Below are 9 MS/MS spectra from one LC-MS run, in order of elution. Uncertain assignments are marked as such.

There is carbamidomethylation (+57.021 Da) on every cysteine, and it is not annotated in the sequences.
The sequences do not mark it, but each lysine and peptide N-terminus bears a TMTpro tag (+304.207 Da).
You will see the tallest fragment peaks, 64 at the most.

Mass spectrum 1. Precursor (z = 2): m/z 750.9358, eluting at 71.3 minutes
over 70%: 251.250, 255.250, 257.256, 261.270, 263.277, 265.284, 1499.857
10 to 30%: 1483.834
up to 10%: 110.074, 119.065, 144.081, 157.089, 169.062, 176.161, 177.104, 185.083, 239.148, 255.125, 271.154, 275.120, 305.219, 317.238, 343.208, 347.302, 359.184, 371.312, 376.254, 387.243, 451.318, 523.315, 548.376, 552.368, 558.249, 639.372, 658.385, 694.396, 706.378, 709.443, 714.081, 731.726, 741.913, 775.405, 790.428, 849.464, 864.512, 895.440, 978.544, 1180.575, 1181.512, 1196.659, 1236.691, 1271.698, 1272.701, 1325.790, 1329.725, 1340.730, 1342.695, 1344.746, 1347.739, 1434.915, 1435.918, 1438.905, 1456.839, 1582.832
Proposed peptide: AFNNPTTK
Chance of being right: 90%
Elemental formula: C55[13C]14H111N13[15N]4O19 | Calculated mass: 1499.8593 Da | Mass error: -1.5 ppm | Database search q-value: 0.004 | From protein: Ubiquitin carboxyl-terminal hydrolase (Usp45, A0A8C2LXJ3) | Residues: 321-328 | Stretches of unproven order: N4-T6
Fragment ions: 376.25 is b(1) | 552.37 is y(2) | 451.32 is y(1) | 523.32 is b(2) | 864.51 is y(5) | 978.54 is y(6)

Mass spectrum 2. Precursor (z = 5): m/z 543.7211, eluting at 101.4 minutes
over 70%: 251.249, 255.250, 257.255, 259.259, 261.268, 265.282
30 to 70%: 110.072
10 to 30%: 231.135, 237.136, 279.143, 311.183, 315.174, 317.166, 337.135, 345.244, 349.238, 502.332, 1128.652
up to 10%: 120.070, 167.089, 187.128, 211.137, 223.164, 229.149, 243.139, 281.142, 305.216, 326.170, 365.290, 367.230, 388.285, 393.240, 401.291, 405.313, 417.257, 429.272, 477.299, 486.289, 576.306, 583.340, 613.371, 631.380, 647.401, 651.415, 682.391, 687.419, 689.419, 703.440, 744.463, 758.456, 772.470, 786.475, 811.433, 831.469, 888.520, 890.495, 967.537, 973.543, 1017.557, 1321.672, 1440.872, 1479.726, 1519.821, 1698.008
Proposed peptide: TALGRPLDKHEGSLETLLR
Chance of being right: 90%
Elemental formula: C107[13C]14H206N30[15N]4O35 | Calculated mass: 2713.5736 Da | Mass error: -1.6 ppm | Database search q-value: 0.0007 | From protein: Programmed cell death 6-interacting protein (Pdcd6ip, A0A9J7FXQ8) | Residues: 52-70 | Stretches of unproven order: T1-A2, L3-G4, R5-D8, K9-H10, G12-S13, L17-R19
Fragment ions: 110.07 is imm(H) | 1128.65 is b(8) | 502.33 is y(4) | 631.38 is y(5) | 401.29 is y(3) | 477.30 is b(2) | 1698.01 is b(10) | 647.40 is b(4) | 1017.56 is y(9) | 888.52 is y(8) | 744.46 is y(6) | 786.48 is b(5)-NH3 | 613.37 is y(5)-H2O | 772.47 is b(9)-NH3²⁺ | 305.22 is whole tag

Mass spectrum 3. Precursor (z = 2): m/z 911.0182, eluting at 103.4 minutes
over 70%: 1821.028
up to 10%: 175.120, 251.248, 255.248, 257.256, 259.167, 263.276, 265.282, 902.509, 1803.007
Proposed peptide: QVNFQGQQVSLIR
Chance of being right: 60%
Fragment ions: 1821.03 is precursor | 175.12 is y(1) | 902.51 is precursor-NH3²⁺

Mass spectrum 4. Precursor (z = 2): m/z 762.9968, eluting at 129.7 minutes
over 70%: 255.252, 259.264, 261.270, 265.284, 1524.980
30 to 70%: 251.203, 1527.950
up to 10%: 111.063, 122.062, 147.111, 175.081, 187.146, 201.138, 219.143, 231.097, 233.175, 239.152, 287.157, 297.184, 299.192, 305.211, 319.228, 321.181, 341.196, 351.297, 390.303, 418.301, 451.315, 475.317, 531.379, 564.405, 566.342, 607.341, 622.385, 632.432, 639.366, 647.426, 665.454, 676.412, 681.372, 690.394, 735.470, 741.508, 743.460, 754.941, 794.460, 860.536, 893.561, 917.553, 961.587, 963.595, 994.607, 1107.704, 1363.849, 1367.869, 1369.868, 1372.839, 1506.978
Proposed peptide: LLTEVTLK
Chance of being right: 90%
Elemental formula: C58[13C]14H127N11[15N]4O19 | Calculated mass: 1523.9784 Da | Mass error: +0.4 ppm | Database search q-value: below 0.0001 | From protein: Phenylalanine--tRNA ligase alpha subunit (Farsa, G3HCX7) | Residues: 164-171 | Stretches of unproven order: E4-V5
Fragment ions: 1524.98 is precursor | 665.45 is y(3) | 418.30 is b(1) | 994.61 is y(6) | 531.38 is b(2) | 860.54 is b(5) | 451.32 is y(1) | 632.43 is b(3) | 961.59 is b(6) | 1107.70 is y(7) | 893.56 is y(5) | 564.41 is y(2) | 390.30 is a(1) | 743.46 is b(4)-H2O

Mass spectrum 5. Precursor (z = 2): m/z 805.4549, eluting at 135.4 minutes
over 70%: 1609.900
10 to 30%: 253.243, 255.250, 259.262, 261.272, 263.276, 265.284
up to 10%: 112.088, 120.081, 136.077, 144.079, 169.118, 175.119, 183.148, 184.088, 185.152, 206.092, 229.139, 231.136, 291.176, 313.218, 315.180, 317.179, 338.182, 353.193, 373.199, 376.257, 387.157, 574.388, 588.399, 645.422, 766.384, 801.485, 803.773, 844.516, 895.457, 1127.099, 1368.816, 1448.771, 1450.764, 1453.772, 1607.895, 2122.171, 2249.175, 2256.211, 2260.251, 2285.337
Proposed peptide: ALVQQWLEYR
Chance of being right: 90%
Elemental formula: C69[13C]7H117N17[15N]2O19 | Calculated mass: 1608.8949 Da | Mass error: +0.2 ppm | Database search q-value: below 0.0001 | Stretches of unproven order: L2-V3, W6-E8
Fragment ions: 1609.90 is precursor | 175.12 is y(1) | 136.08 is imm(Y) | 844.52 is b(5) | 338.18 is y(2) | 588.40 is b(3) | 376.26 is b(1) | 112.09 is imm(R-NH3) | 766.38 is y(5)

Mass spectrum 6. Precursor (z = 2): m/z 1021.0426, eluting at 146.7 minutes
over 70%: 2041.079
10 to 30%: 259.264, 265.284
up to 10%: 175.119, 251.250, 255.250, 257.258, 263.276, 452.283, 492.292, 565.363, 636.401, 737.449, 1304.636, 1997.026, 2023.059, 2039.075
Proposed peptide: FLATPPNGNFADAVFR
Chance of being right: 90%
Elemental formula: C89[13C]7H142N22[15N]2O25 | Calculated mass: 2040.0754 Da | Mass error: -2.3 ppm | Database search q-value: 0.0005 | Stretches of unproven order: P5-D12, A13-F15
Fragment ions: 2041.08 is precursor | 737.45 is b(4) | 636.40 is b(3) | 175.12 is y(1) | 1304.64 is y(12) | 565.36 is b(2) | 452.28 is b(1) | 492.29 is y(4)

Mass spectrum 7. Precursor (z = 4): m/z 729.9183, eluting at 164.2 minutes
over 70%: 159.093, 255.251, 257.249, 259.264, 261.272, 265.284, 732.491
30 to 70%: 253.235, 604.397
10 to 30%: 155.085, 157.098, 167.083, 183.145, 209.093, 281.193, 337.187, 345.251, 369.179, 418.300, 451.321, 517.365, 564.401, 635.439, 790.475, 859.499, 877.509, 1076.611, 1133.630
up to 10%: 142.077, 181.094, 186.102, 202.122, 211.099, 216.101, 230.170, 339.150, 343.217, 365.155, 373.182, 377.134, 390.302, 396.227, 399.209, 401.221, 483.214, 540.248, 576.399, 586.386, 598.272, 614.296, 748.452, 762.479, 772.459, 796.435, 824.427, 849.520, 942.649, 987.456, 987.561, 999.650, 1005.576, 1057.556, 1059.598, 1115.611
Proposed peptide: IVSWSQAGVEPSIMGAGPIPAIK
Chance of being right: 99%
Elemental formula: C121[13C]14H220N28[15N]4O36S | Calculated mass: 2915.6440 Da | Mass error: +0.0 ppm | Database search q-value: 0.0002 | From protein: Acetyl-CoA acetyltransferase, cytosolic (LOC100760000, G3HGP4) | Residues: 280-302 | Stretches of unproven order: V9-A16, G17-I19
Fragment ions: 159.09 is imm(W) | 732.49 is y(4) | 604.40 is b(3) | 877.51 is b(5) | 517.37 is b(2) | 451.32 is y(1) | 564.40 is y(2) | 790.48 is b(4) | 635.44 is y(3) | 418.30 is b(1) | 859.50 is b(5)-H2O | 1133.63 is b(8) | 1076.61 is b(7) | 586.39 is b(3)-H2O | 1005.58 is b(6) | 762.48 is a(4) | 1115.61 is b(8)-H2O | 772.46 is b(4)-H2O | 999.65 is y(7) | 390.30 is a(1) | 576.40 is a(3) | 987.56 is b(6)-H2O

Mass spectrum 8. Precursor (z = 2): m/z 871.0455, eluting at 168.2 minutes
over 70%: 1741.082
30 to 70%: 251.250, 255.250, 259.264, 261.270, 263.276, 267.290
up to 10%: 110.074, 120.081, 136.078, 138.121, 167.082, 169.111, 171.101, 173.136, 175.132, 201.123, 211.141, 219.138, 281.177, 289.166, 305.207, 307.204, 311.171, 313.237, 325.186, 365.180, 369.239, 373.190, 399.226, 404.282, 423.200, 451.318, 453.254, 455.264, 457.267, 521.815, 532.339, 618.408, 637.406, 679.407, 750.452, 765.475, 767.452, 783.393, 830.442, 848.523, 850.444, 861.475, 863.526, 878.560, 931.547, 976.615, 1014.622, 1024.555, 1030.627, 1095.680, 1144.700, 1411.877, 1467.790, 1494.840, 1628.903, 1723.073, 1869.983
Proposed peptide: NIFAILQSVK
Chance of being right: 90%
Elemental formula: C69[13C]14H139N15[15N]4O20 | Calculated mass: 1740.0795 Da | Mass error: -1.7 ppm | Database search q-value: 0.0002 | From protein: Parafibromin (Cdc73, A0A8C2N0A2) | Residues: 248-257 | Stretches of unproven order: N1-I2, A4-I5, Q7-V9
Fragment ions: 1741.08 is precursor | 878.56 is y(5) | 120.08 is imm(F) | 863.53 is b(5) | 532.34 is b(2) | 976.62 is b(6) | 679.41 is b(3) | 765.48 is y(4) | 451.32 is y(1)

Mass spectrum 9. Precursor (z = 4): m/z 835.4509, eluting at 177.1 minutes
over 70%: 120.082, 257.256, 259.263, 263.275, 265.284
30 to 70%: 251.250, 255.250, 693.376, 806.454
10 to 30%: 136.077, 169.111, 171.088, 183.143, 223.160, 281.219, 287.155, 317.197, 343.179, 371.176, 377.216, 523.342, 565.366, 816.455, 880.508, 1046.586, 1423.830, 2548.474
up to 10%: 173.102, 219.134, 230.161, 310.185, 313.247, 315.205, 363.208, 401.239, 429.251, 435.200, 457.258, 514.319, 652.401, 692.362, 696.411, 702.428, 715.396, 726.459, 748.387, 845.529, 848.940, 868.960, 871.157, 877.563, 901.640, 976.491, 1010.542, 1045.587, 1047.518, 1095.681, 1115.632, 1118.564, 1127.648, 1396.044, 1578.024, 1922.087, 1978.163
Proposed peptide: SATEIIGSFLDSTSPLLAIAACTALGEIGR
Chance of being right: 60%
Fragment ions: 120.08 is imm(F) | 806.45 is b(5) | 693.38 is b(4) | 816.46 is y(8) | 715.40 is y(7) | 1118.56 is y(11) | 1047.52 is y(10) | 976.49 is y(9) | 1045.59 is b(8)-H2O

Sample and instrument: The sample was prepared from Cricetulus griseus. Sample conditions: run type: fraction series; strain: CHO-K1 GS; material: cells; extract: tryptic peptides, high pH reversed-phase fraction; fraction: fraction 4. The protein sample was treated with trypsin for digestion. The peptides were measured on timsTOF Pro.